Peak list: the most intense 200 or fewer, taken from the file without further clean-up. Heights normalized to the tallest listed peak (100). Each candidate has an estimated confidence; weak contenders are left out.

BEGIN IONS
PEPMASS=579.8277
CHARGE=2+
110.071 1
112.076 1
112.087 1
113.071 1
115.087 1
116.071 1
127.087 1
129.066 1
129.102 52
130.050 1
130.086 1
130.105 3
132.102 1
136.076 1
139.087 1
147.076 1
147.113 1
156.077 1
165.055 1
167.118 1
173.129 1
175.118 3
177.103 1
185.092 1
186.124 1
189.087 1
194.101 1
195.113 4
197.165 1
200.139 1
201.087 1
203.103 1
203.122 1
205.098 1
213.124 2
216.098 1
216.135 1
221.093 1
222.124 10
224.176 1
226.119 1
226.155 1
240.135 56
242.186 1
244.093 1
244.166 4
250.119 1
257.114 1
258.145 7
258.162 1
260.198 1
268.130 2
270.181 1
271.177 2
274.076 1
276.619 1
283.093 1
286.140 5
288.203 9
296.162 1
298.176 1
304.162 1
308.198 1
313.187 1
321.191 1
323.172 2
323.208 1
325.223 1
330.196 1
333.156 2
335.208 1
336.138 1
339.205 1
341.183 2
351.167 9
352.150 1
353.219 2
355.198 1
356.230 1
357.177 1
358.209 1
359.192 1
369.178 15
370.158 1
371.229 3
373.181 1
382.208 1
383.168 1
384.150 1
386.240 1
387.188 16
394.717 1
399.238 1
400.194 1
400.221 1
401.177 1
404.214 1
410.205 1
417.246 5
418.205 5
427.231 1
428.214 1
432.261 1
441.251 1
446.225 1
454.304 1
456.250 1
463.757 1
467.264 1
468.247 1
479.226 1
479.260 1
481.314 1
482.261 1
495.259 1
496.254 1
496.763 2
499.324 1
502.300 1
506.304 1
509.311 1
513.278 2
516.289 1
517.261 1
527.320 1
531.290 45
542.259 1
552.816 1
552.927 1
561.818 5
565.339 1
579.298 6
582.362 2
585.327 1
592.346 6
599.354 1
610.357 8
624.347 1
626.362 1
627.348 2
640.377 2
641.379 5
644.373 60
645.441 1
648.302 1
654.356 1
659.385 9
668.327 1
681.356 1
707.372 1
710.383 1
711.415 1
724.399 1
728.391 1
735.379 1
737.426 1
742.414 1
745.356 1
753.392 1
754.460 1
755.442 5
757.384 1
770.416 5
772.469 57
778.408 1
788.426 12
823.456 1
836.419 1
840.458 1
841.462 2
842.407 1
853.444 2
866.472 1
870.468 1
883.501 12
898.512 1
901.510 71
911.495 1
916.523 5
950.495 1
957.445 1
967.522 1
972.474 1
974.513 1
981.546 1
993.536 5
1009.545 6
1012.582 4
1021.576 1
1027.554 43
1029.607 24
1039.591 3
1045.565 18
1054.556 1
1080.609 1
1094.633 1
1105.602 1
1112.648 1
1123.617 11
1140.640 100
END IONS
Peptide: EKEKLNERL, probability 0.99
Modifications: none
Monoisotopic mass: 1157.6404 Da
Share of listed intensity explained: 56%
Backbone bonds with an ion: 8 of 8
Residues the ladder does not order: none
Peak annotations: [(112.087, "immonium R-NH3"), (132.102, "y1"), (216.098, "int NE-CO"), (240.135, "b2-H2O"), (242.186, "int KL"), (244.093, "int NE"), (258.145, "b2"), (271.177, "y2-NH3"), (288.203, "y2"), (353.219, "int EKL-H2O"), (356.230, "int KLN"), (357.177, "int LNE"), (359.192, "a3"), (369.178, "b3-H2O"), (370.158, "b3-NH3"), (371.229, "int EKL"), (386.240, "int KEK"), (387.188, "b3"), (399.238, "y3-H2O"), (400.194, "int NER"), (400.221, "y3-NH3"), (417.246, "y3"), (499.324, "int KEKL"), (506.304, "y8-H2O^2+"), (513.278, "y4-H2O"), (531.290, "y4"), (610.357, "b5-H2O"), (626.362, "y5-H2O"), (627.348, "y5-NH3"), (644.373, "y5"), (724.399, "b6-H2O"), (742.414, "b6"), (754.460, "y6-H2O"), (755.442, "y6-NH3"), (772.469, "y6"), (853.444, "b7-H2O"), (883.501, "y7-H2O"), (901.510, "y7"), (1009.545, "b8-H2O"), (1012.582, "y8-NH3"), (1027.554, "b8"), (1029.607, "y8")]

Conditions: The specimen is from Caenorhabditis elegans. Recorded for this sample: strain: syp-4::ha(ie29); gfp::cosa-1(meIs8); genotype: HA-tagged SYP-4, GFP-tagged COSA-1; material: meiotic nuclei from germline; time: young adult (48 hours after L1); medium: peptone-enriched nematode growth medium with E. coli OP50; treatment: bait: anti-HA antibody (SYP-4::HA); extract: anti-HA immunoprecipitation, in-gel digestion. The proteins had been digested by chymotrypsin.